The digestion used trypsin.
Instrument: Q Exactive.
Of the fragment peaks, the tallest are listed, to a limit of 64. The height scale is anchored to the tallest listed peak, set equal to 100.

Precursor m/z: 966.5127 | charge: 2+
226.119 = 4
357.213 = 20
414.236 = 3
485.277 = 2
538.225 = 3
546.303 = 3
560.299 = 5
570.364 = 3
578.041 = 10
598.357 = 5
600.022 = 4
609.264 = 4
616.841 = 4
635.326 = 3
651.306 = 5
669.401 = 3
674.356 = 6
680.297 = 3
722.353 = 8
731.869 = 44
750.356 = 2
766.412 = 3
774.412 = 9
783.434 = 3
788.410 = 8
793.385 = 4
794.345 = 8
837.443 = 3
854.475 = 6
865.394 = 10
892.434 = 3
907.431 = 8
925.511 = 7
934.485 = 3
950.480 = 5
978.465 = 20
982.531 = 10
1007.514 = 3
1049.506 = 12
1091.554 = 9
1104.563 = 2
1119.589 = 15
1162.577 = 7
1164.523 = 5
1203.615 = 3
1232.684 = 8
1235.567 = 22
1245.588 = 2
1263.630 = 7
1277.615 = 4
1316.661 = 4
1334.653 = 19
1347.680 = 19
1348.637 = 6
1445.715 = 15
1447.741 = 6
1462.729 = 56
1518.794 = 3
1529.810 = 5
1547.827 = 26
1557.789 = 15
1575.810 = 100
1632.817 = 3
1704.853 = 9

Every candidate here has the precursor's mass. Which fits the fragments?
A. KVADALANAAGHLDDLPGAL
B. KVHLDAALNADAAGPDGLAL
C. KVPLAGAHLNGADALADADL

Choose A, KVADALANAAGHLDDLPGAL. Match counts for b and y ions: 22 for A, 3 for B and 1 for C.

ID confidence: high
Explained peaks: b16 at 1575.810 | b15 at 1462.729 | b15++ at 731.869 | a16 at 1547.827 | y4 at 357.213 | b16-H2O at 1557.789 | b12 at 1119.589 | b15-NH3 at 1445.715 | b11 at 982.531 | y18 at 1704.853 | b13 at 1232.684 | b16++ at 788.410 | b10 at 925.511 | y13 at 1263.630 | y15 at 1447.741 | b9 at 854.475 | b14++ at 674.356 | b12++ at 560.299 | b6 at 598.357 | int PGA at 226.119 | y14-H2O at 1316.661 | b13++ at 616.841 | b8-NH3 at 766.412 | b8 at 783.434 | b4 at 414.236 | a6 at 570.364 | y10 at 1007.514 | y16 at 1518.794 | b9-NH3 at 837.443 | b5 at 485.277